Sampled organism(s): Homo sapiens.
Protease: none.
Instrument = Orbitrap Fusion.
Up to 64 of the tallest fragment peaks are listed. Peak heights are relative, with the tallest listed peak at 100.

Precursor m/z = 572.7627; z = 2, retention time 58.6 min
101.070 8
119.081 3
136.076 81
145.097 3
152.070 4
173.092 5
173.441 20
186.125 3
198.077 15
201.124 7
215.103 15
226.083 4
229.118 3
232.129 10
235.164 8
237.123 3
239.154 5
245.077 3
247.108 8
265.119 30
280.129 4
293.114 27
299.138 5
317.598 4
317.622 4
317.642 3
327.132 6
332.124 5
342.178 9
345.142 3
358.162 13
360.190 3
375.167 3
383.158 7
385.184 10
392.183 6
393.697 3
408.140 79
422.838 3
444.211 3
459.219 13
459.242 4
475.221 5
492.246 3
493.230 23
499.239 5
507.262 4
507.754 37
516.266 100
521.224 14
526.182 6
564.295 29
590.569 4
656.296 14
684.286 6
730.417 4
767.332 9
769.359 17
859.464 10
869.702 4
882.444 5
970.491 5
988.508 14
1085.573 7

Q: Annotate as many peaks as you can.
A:
  232.129 y2
  360.190 y3
  293.114 b2
  408.140 b3
  521.224 b4
  684.286 b5
  215.103 y2-NH3
  342.178 y3-H2O
  444.211 y4-NH3
  767.332 b6-H2O
  265.119 a2
  493.230 a4
  656.296 a5
  358.162 int EDL
  392.183 int DLY
  101.070 imm(Q)
  136.076 imm(Y)

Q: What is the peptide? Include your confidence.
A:
#1 YEDLYTQNV [near certain, 99%]

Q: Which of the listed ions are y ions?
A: y2 and y3.